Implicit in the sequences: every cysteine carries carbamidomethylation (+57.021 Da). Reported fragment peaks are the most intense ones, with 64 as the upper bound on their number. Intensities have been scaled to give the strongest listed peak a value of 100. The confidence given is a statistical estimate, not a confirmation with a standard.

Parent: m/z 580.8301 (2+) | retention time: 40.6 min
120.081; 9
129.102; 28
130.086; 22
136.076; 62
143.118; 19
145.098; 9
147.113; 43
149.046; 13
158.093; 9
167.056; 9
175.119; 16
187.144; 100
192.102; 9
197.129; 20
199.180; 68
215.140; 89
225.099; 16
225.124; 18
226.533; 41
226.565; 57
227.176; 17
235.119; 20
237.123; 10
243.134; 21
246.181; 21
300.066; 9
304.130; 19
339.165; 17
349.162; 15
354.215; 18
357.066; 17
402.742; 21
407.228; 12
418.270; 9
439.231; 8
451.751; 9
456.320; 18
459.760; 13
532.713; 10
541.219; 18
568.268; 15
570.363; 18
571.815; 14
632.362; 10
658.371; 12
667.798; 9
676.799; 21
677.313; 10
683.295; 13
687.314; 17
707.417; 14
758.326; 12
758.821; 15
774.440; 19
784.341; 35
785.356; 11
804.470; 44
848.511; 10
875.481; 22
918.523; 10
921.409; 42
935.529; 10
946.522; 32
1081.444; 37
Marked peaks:
y1 +K	147.11
y2 +V	246.18
y4 +AT	418.27
y6 +VD	632.36
y8 +AA	774.44
y9 +T	875.48
y10 +A	946.52
b2 +TL	215.14
y1-H2O	129.10
y1-NH3	130.09
b2-H2O	197.13
a2	187.14
precursor-H2O++	571.82
Likeliest peptide: TLATAAVDATVK (prob. 99%)
Modifications: none; Formula: C50H89N13O18; Precursor mass error: +0.7 ppm; Explained intensity: 30%; Source protein: Uncharacterized protein (FOMPIDRAFT_1024294, S8FLV7); Observed mass: 1159.646 Da; Order not fixed by the main ion series: T1-L2, V7-D8, A9-T10

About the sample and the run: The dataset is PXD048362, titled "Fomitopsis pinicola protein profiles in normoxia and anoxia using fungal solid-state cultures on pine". The origin of the sample is Fomitopsis pinicola. Shotgun proteomics compared the brown-rot fungus Fomitopsis pinicola grown in solid-state culture on pine wood under normoxia (air) and anoxia (nitrogen). The aim was to characterise the molecular changes, including wood-degrading enzymes, induced by each atmosphere. Digested with trypsin. Measured on Orbitrap Exploris 480.